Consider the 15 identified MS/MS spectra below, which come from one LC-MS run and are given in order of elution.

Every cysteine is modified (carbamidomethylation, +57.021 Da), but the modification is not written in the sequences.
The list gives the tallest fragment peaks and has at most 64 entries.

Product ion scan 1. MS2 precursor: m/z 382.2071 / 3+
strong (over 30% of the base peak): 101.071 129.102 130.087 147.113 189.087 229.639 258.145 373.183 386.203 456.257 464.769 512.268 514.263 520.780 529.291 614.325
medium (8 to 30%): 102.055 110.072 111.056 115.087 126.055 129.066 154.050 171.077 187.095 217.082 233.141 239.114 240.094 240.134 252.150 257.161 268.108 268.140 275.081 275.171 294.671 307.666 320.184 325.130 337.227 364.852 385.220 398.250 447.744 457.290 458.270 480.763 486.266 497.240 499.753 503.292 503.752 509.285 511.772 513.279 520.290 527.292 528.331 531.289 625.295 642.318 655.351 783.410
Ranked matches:
#1 SERLQQQQK [almost certain, 99%]
Explained peaks: imm Q (101.07), imm E (102.06), y1-H2O (129.10), y1-NH3 (130.09), y1 (147.11), b3 2+ (187.10), a2 (189.09), b2 (217.08), y2-H2O (257.16), y2-NH3 (258.15), y2 (275.17), b5 2+ (307.67), b3 (373.18), y3-H2O (385.22), y3-NH3 (386.20), internal RLQ (398.25), y7-NH3 2+ (456.26), a4 (458.27), y7 2+ (464.77), b4 (486.27), b8 2+ (499.75), y4-H2O (513.28), y4-NH3 (514.26), y8-H2O 2+ (520.29), y8-NH3 2+ (520.78), internal ERLQ (527.29), y8 2+ (529.29), y4 (531.29), b5 (614.33), y5-NH3 (642.32)

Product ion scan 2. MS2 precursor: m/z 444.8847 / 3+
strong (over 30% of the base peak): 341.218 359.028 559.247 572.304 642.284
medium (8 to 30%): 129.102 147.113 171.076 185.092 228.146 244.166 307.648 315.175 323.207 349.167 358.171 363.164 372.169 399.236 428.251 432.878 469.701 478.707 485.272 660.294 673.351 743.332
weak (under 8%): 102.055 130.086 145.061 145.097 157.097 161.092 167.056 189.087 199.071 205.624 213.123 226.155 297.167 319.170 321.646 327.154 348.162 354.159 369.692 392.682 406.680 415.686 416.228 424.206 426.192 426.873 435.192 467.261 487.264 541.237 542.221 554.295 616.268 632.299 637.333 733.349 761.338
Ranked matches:
#1 RASEDTTSGSPPK [almost certain, 99%]
Explained peaks: imm E (102.06), y1-H2O (129.10), y1-NH3 (130.09), internal SG (145.06), y1 (147.11), internal SP-CO (157.10), internal TS-CO (161.09), internal TS-H2O (171.08), internal SP (185.09), internal TS (189.09), y4-H2O 2+ (205.62), y2-H2O (226.16), b2 (228.15), y2 (244.17), b3-H2O (297.17), b3 (315.18), b6-H2O 2+ (321.65), y3-H2O (323.21), y3 (341.22), b7-H2O 2+ (372.17), b8-H2O 2+ (415.69), y4 (428.25), y5-H2O (467.26), y5 (485.27), b5-H2O (541.24), b5-NH3 (542.22), y6-H2O (554.30), b5 (559.25), y6 (572.30), a6 (632.30), b6-H2O (642.28), b6 (660.29), y7 (673.35), a7 (733.35), b7-H2O (743.33), b7 (761.34)

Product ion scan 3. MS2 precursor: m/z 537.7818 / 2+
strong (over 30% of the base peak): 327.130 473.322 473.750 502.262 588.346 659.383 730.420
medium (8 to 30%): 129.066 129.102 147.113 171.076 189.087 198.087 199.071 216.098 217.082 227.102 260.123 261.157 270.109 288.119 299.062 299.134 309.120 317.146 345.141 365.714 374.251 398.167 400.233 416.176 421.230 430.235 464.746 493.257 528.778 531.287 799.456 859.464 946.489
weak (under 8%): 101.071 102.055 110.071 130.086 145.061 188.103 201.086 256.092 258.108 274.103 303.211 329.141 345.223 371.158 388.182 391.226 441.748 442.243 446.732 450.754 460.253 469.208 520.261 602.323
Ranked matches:
#1 AGSEAADVARK [almost certain, 99%]
Explained peaks: a2 (101.07), imm E (102.06), b2 (129.07), y1-H2O (129.10), y1-NH3 (130.09), internal GS (145.06), y1 (147.11), a3 (188.10), internal SE-CO (189.09), b3-H2O (198.09), internal SE-H2O (199.07), internal EA (201.09), b3 (216.10), internal SE (217.08), internal GSE-H2O (256.09), internal AAD (258.11), internal SEA-H2O (270.11), internal GSE (274.10), internal SEA (288.12), y2 (303.21), a4 (317.15), b4-H2O (327.13), b4 (345.14), y7 2+ (365.71), y3 (374.25), a5 (388.18), b5-H2O (398.17), b5 (416.18), y8-H2O 2+ (421.23), y8 2+ (430.24), internal DVAR (442.24), y9-H2O 2+ (464.75), b6-H2O (469.21), y4 (473.32), y9 2+ (473.75), y10-H2O 2+ (493.26), y10 2+ (502.26), parent-H2O 2+ (528.78), y5 (588.35), y6 (659.38), y7 (730.42), y8 (859.46), y9 (946.49)

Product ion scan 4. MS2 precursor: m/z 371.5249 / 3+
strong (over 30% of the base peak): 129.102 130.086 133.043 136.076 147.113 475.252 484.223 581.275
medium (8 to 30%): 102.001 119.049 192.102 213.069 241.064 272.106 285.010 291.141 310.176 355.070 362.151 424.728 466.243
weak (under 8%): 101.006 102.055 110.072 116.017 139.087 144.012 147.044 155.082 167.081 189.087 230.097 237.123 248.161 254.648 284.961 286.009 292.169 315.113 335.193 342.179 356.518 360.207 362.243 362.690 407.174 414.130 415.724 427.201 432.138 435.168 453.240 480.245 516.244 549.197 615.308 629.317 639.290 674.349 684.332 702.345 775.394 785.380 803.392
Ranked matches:
#1 YTEREVSTK [almost certain, 99%]
Explained peaks: imm E (102.06), y1-H2O (129.10), y1-NH3 (130.09), imm Y (136.08), y1 (147.11), a2 (237.12), y2 (248.16), y3 (335.19), y6 2+ (360.21), y7-H2O 2+ (415.72), y7 2+ (424.73), y8-H2O 2+ (466.24), y8 2+ (475.25), internal TERE (516.24)

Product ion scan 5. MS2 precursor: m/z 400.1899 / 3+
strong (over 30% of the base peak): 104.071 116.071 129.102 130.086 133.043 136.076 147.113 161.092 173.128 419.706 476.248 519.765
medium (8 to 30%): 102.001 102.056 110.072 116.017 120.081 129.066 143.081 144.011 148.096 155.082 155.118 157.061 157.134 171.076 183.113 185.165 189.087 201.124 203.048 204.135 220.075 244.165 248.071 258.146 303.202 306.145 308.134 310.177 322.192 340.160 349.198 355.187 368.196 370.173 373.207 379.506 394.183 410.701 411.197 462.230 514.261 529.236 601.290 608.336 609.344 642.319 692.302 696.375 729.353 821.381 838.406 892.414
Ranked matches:
#1 CSIERDQYK [almost certain, 99%]
Explained peaks: imm E (102.06), y1-H2O (129.10), y1-NH3 (130.09), a1 (133.04), imm Y (136.08), y1 (147.11), internal SI-CO (173.13), internal SI-H2O (183.11), internal SI (201.12), a2 (220.08), b2 (248.07), y2 (310.18), y5 2+ (355.19), parent-H2O 3+ (394.18), y6-H2O 2+ (410.70), y6-NH3 2+ (411.20), y6 2+ (419.71), y7 2+ (476.25), internal IERD (514.26), y8 2+ (519.77), internal ERDQ (529.24), y6-NH3 (821.38), y6 (838.41)

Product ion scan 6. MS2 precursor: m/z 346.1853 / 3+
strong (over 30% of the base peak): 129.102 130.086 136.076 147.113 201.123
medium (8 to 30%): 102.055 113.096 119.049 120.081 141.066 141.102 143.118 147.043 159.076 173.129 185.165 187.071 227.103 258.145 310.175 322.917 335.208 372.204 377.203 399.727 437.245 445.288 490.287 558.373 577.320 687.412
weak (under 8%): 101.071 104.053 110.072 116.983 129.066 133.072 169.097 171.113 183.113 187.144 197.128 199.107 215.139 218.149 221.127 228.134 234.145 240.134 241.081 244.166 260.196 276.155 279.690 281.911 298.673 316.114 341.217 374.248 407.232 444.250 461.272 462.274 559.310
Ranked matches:
#1 YGEELARAK [almost certain, 99%]
Explained peaks: imm E (102.06), y1-H2O (129.10), y1-NH3 (130.09), imm Y (136.08), y1 (147.11), internal GE-CO (159.08), internal GE (187.07), y2-NH3 (201.12), y2 (218.15), y5 2+ (279.69), internal GEE (316.11), y6-H2O 2+ (335.21), y3 (374.25), y7-H2O 2+ (399.73), y8 2+ (437.25), y4 (445.29), y5 (558.37), y6 (687.41)

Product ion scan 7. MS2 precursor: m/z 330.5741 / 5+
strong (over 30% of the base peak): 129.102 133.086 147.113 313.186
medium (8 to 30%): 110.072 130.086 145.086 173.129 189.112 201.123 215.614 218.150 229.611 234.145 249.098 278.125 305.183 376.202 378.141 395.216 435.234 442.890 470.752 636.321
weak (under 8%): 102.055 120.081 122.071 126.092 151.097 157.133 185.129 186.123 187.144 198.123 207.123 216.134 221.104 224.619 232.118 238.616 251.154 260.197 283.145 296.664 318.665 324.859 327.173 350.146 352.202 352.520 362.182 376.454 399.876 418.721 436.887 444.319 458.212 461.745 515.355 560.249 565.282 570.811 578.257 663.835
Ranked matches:
#1 EEHISLAHRGVDASK [highly likely, 90%]
Explained peaks: a1 (102.06), imm H (110.07), y1-H2O (129.10), y1-NH3 (130.09), y1 (147.11), y2-H2O (216.13), y2 (234.15), y3 (305.18), parent-NH3 5+ (327.17), b3-H2O (378.14), y8 2+ (435.23), y9-H2O 2+ (461.75), y9 2+ (470.75), y11 2+ (570.81), b5-H2O (578.26), b12-H2O 2+ (663.84)

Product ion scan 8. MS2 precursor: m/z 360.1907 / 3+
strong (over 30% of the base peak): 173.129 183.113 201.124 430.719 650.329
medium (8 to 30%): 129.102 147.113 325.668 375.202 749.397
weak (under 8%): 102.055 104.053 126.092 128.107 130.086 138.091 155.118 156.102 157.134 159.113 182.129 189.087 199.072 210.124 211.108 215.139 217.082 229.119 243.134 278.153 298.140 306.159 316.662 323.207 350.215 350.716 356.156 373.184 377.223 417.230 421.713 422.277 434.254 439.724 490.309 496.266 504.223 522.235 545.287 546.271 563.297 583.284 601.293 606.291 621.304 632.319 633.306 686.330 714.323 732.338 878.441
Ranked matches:
#1 SLEVSERMK [almost certain, 99%]
Explained peaks: imm E (102.06), imm M (104.05), y1-H2O (129.10), y1-NH3 (130.09), y1 (147.11), a2 (173.13), b2-H2O (183.11), internal SE-CO (189.09), internal SE-H2O (199.07), b2 (201.12), internal EV-H2O (211.11), internal LE-CO (215.14), internal SE (217.08), internal EV (229.12), internal LE (243.13), y2 (278.15), y5-H2O 2+ (316.66), y5 2+ (325.67), internal SER (373.18), y6 2+ (375.20), y3-NH3 (417.23), y7-H2O 2+ (430.72), y3 (434.25), y7 2+ (439.72), y8 2+ (496.27), internal SERM (504.22), y4-H2O (545.29), y4-NH3 (546.27), y4 (563.30), y5-H2O (632.32), y5-NH3 (633.31), y5 (650.33), y6 (749.40), y7 (878.44)

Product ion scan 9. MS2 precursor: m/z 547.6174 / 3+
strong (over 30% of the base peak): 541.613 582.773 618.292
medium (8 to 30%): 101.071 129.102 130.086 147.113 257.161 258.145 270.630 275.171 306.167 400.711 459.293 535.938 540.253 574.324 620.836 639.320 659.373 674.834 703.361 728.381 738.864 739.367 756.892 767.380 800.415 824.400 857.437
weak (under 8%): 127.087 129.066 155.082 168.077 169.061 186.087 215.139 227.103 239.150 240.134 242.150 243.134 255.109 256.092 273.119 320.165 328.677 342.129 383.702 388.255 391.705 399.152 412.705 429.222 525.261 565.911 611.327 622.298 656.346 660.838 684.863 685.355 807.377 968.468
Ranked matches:
#1 QGSQRVQGPEDALQK [almost certain, 99%]
Explained peaks: a1 (101.07), internal GP-CO (127.09), y1-H2O (129.10), y1-NH3 (130.09), y1 (147.11), internal GP (155.08), b2-H2O (168.08), b2-NH3 (169.06), b2 (186.09), internal PE (227.10), internal LQ (242.15), b3-H2O (255.11), b3-NH3 (256.09), y2-H2O (257.16), y2-NH3 (258.15), b5-NH3 2+ (270.63), b3 (273.12), y2 (275.17), b6-NH3 2+ (320.17), b6 2+ (328.68), internal PED (342.13), b7-H2O 2+ (383.70), y3 (388.26), y7-H2O 2+ (391.71), internal GPED (399.15), y7 2+ (400.71), b8-NH3 2+ (412.71), y8 2+ (429.22), y4 (459.29), b10-H2O 2+ (525.26), b5-NH3 (540.25), parent-H2O 3+ (541.61), y5 (574.32), b11-H2O 2+ (582.77), b12-H2O 2+ (618.29), y11 2+ (620.84), b6-NH3 (639.32), b6 (656.35), b13-H2O 2+ (674.83), y12 2+ (684.86), y6-H2O (685.36), y6 (703.36), y13 2+ (728.38), b14-H2O 2+ (738.86), b14-H2O 2+ isotope (739.37), y14 2+ (756.89), b7-NH3 (767.38), y7 (800.42), b8-NH3 (824.40), y8 (857.44), y9-NH3 (968.47)

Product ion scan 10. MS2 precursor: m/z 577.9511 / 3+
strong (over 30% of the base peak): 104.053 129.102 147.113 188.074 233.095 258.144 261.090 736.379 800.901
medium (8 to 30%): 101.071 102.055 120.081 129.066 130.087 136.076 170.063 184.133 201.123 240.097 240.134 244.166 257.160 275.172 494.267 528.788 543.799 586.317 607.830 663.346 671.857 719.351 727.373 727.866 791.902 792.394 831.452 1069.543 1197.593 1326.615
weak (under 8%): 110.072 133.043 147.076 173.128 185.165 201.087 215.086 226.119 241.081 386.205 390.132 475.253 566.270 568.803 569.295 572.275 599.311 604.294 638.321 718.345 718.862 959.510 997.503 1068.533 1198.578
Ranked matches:
#1 MEEQQVRLNEAEQK [almost certain, 99%]
Explained peaks: imm Q (101.07), imm E (102.06), imm M (104.05), y1-H2O (129.10), y1-NH3 (130.09), y1 (147.11), internal EA (201.09), a2 (233.10), y2-H2O (257.16), y2-NH3 (258.14), b2 (261.09), y2 (275.17), y3-H2O (386.21), b3 (390.13), y4 (475.25), y8 2+ (494.27), y9 2+ (543.80), parent-NH3 3+ (572.28), y10-NH3 2+ (599.31), y5 (604.29), y10 2+ (607.83), y11-NH3 2+ (663.35), y11 2+ (671.86), y6 (718.35), y12-H2O 2+ (727.37), y12-NH3 2+ (727.87), y12 2+ (736.38), y13-H2O 2+ (791.90), y13-NH3 2+ (792.39), y13 2+ (800.90)

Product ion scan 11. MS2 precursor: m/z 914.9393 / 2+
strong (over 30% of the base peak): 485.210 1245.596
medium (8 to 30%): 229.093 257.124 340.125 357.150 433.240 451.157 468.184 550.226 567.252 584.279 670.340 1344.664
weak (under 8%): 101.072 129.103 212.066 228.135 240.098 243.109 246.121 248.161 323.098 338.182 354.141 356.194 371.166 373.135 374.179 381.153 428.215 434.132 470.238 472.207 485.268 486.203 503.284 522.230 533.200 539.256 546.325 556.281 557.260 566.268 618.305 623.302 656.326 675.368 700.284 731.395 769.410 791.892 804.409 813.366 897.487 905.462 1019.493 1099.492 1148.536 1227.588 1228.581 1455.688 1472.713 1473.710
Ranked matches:
#1 NNQQVPENTEELGQTK [almost certain, 99%]
Explained peaks: imm Q (101.07), y1-H2O (129.10), b2-NH3 (212.07), internal QV (228.14), b2 (229.09), internal NQ (243.11), y2 (248.16), internal QQ (257.12), b3-NH3 (340.13), internal QQV (356.19), b3 (357.15), internal NQQ (371.17), internal ELGQ (428.22), y4 (433.24), b4-NH3 (468.18), internal NQQV (470.24), b4 (485.21), y5 (546.33), a5 (556.28), b5-H2O (566.27), b5-NH3 (567.25), b5 (584.28), y11 2+ (623.30), y6 (675.37), y14-H2O 2+ (791.89), y7 (804.41), y8 (905.46), y9 (1019.49), y10 (1148.54), y11-H2O (1227.59), y11-H2O isotope (1228.58), y11 (1245.60), y12 (1344.66), y13-NH3 (1455.69), y13 (1472.71), y13 isotope (1473.71)

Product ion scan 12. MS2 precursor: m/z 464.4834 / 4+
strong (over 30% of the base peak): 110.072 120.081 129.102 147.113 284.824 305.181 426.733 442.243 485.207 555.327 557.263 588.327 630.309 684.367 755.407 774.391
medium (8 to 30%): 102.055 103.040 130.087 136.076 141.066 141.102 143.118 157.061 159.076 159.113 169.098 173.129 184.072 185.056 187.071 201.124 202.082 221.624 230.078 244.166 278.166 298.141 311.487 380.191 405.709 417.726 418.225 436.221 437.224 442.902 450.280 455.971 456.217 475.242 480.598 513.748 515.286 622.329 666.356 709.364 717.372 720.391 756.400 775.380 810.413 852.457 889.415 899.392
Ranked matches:
#1 NDGEIRFGNPAELHGTK [almost certain, 99%]
Explained peaks: imm E (102.06), imm H (110.07), imm F (120.08), y1-H2O (129.10), y1-NH3 (130.09), internal GT-H2O (141.07), internal PA-CO (141.10), y1 (147.11), internal GT (159.08), internal PA (169.10), internal GE (187.07), a2 (202.08), y4 2+ (221.62), b2 (230.08), y5 2+ (278.17), y8 3+ (284.82), internal PAE (298.14), y3 (305.18), internal ELH (380.19), y8-H2O 2+ (417.73), y8-H2O 2+ isotope (418.23), y8 2+ (426.73), y4 (442.24), y12 3+ (442.90), y9-NH3 2+ (475.24), y13 3+ (480.60), y5 (555.33), y6-H2O (666.36), y6 (684.37), y13 2+ (720.39), y7 (755.41), y8 (852.46), b8 (889.42)

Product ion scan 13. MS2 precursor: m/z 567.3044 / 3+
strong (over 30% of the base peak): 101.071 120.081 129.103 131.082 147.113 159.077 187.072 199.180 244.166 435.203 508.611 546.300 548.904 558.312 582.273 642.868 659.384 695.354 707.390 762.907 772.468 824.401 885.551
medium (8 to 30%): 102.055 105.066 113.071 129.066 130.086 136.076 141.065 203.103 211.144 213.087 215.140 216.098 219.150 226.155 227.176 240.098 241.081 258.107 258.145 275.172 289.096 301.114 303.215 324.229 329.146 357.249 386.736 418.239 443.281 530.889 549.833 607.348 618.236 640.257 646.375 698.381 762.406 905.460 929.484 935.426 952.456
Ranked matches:
#1 ASQEADNVLILQDRK [almost certain, 99%]
Explained peaks: imm Q (101.07), imm E (102.06), y1-H2O (129.10), y1-NH3 (130.09), a2 (131.08), b2-H2O (141.07), y1 (147.11), b2 (159.08), internal AD (187.07), internal LI-CO (199.18), internal SQ (216.10), internal LI (227.18), internal QE-H2O (240.10), internal QE (258.11), internal ADN (301.11), y2 (303.22), internal QEA (329.15), y6 2+ (386.74), y3 (418.24), y7 2+ (443.28), y4 (546.30), y9 2+ (549.83), y10 2+ (607.35), y11 2+ (642.87), y5 (659.38), y12-H2O 2+ (698.38), y12 2+ (707.39), y13-H2O 2+ (762.41), y13-NH3 2+ (762.91), y6 (772.47), y7 (885.55)

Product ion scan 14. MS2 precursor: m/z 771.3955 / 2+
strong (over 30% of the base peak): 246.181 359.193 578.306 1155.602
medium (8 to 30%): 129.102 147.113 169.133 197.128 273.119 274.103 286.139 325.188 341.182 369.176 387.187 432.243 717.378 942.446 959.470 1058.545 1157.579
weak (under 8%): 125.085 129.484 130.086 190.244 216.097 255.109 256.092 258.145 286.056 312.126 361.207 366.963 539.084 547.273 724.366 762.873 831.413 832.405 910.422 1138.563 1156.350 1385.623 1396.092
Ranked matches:
#1 TN[Deamidated]GLPVQNGIDADVK [almost certain, 99%]
Explained peaks: y1-H2O (129.10), y1-NH3 (130.09), y1 (147.11), internal PV-CO (169.13), internal PV (197.13), y2 (246.18), b3-H2O (256.09), b3 (274.10), internal N[Deamidated]GL (286.14), internal PVQ (325.19), y7 2+ (359.19), y3 (361.21), b4-H2O (369.18), b4 (387.19), y4 (432.24), y5 (547.27), y11 2+ (578.31), y7 (717.38), parent-NH3 2+ (762.87), y8 (831.41), y9-NH3 (942.45), y9 (959.47), y10 (1058.55), y11-NH3 (1138.56), y11 (1155.60)

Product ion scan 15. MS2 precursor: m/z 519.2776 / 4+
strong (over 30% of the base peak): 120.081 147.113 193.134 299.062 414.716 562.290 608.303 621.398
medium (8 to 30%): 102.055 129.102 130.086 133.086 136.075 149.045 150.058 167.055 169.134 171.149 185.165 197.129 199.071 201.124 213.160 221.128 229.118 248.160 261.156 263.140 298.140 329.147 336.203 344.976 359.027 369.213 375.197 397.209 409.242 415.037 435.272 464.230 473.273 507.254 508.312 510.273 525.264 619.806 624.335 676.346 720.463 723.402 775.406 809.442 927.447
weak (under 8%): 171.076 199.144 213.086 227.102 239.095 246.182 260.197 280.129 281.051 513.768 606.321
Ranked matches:
#1 QAEPVVVLDPVSTHEPQTK [almost certain, 99%]
Explained peaks: imm E (102.06), y1-H2O (129.10), y1-NH3 (130.09), y1 (147.11), y2 (248.16), internal AEP-H2O (280.13), internal AEP (298.14), b3 (329.15), y10 3+ (375.20), internal AEPV (397.21), y8 2+ (464.23), y4 (473.27), b5-H2O (507.25), y9 2+ (513.77), b5 (525.26), y10 2+ (562.29), b6-H2O (606.32), y11 2+ (619.81), b6 (624.34), y12 2+ (676.35), b7 (723.40), y14 2+ (775.41), y8 (927.45)

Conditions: The biological material was derived from Homo sapiens. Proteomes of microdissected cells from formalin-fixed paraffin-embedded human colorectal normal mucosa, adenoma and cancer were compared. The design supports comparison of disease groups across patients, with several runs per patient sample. Sample details: material: colorectal tissue, microdissected cells (FFPE); clinical group: adenoma. Digested with trypsin. Ion dissociation was performed by HCD.